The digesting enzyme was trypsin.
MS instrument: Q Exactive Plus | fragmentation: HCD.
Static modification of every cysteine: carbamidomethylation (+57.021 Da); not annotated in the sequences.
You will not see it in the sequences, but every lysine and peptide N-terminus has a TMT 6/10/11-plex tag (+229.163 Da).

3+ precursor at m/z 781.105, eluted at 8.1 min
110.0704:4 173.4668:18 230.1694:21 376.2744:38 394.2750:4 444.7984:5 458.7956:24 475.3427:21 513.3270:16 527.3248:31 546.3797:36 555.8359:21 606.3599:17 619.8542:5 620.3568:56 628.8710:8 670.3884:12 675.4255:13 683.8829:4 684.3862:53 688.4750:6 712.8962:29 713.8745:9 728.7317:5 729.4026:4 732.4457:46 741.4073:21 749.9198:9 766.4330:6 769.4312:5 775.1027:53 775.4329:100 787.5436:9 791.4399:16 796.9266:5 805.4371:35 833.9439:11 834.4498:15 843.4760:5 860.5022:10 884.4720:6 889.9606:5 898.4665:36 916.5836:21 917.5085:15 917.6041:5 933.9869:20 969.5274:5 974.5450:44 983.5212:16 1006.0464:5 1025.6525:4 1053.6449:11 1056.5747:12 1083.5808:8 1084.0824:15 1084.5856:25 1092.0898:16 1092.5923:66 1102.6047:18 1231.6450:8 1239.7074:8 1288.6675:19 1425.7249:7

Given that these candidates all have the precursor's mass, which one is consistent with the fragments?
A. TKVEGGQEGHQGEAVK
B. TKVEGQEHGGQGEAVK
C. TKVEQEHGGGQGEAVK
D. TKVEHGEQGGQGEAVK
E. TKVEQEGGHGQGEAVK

D fits best. Matched b and y ion counts: 19 for A, 23 for B, 23 for C, 30 for D and 21 for E.

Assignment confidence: 0.99
Identified fragments: y1 (376.2744); y2 (475.3427); y3 (546.3797); y4 (675.4255); y5 (732.4457); y6 (860.5022); y8 (974.5450); y9 (1102.6047); y10 (1231.6450); y11 (1288.6675); y12 (1425.7249); y15++ (1006.0464); b2 (688.4750); b3 (787.5436); b3++ (394.2750); b4 (916.5836); b4++ (458.7956); b5 (1053.6449); b5++ (527.3248); b6++ (555.8359); b7 (1239.7074); b7++ (620.3568); b8++ (684.3862); b9++ (712.8962); b10++ (741.4073); b11++ (805.4371); b12++ (833.9439); b13++ (898.4665); b14++ (933.9869); b15++ (983.5212); y6-NH3 (843.4760); y9-H2O (1084.5856); b11-NH3++ (796.9266); b13-NH3++ (889.9606); a5 (1025.6525); p-H2O+++ (775.1027); p-NH3+++ (775.4329); H immonium (110.0704); cleaved tag (230.1694); b12++ M+1 (834.4498)